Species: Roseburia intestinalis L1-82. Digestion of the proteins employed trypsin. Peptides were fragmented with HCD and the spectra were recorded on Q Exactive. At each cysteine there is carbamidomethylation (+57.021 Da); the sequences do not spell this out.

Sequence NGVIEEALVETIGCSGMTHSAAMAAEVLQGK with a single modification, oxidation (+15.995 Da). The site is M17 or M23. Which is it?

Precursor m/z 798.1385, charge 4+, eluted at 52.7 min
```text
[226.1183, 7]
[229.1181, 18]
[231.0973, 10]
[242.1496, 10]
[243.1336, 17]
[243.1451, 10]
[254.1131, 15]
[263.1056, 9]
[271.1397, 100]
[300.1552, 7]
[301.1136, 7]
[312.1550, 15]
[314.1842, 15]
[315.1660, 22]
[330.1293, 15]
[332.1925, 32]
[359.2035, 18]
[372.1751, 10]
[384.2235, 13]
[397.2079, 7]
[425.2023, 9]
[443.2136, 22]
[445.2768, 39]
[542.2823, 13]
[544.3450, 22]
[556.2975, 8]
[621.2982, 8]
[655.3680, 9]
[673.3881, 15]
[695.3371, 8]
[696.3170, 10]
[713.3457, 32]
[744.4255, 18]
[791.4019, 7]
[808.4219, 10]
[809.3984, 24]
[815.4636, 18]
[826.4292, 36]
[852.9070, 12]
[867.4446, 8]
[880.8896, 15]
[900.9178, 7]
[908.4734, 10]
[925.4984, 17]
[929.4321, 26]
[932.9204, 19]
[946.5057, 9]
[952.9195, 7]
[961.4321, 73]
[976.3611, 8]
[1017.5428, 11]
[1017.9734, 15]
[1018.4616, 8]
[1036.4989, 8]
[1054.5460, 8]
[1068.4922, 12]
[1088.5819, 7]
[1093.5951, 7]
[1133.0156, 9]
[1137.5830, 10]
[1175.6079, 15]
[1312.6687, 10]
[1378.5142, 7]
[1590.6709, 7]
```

The position is M17, as in NGVIEEALVETIGCSGM(ox)THSAAMAAEVLQGK. Judged by y10 at 1017.5428, y12 at 1175.6079 and y13 at 1312.6687, the fit is to M17 and not to M23.

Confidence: 0.99
Fragment assignments:
| m/z | ion |
|---|---|
| 332.19 | y3 |
| 445.28 | y4 |
| 544.35 | y5 |
| 673.39 | y6 |
| 744.43 | y7 |
| 815.46 | y8 |
| 946.51 | y9 |
| 1017.54 | y10 |
| 1088.58 | y11 |
| 1175.61 | y12 |
| 1312.67 | y13 |
| 852.91 | y17++ |
| 932.92 | y18++ |
| 961.43 | y19++ |
| 1017.97 | y20++ |
| 1068.49 | y21++ |
| 1133.02 | y22++ |
| 271.14 | b3 |
| 384.22 | b4 |
| 713.35 | b7 |
| 826.43 | b8 |
| 925.50 | b9 |
| 1054.55 | b10 |
| 314.18 | y3-H2O |
| 315.17 | y3-NH3 |
| 900.92 | y18-CH4SO++ |
| 929.43 | y19-CH4SO++ |
| 952.92 | y19-NH3++ |
| 1036.50 | y21-CH4SO++ |
| 254.11 | b3-NH3 |
| 695.34 | b7-H2O |
| 696.32 | b7-NH3 |
| 808.42 | b8-H2O |
| 908.47 | b9-NH3 |
| 1137.58 | b11-H2O |
| 243.15 | a3 |
| 229.12 | internal VE |
| 231.10 | internal ET |
| 242.15 | internal LQ |
| 243.13 | internal IE |
| 300.16 | internal AEV |
| 330.13 | internal EEA |
| 372.18 | internal IEE |
| 443.21 | internal IEEA |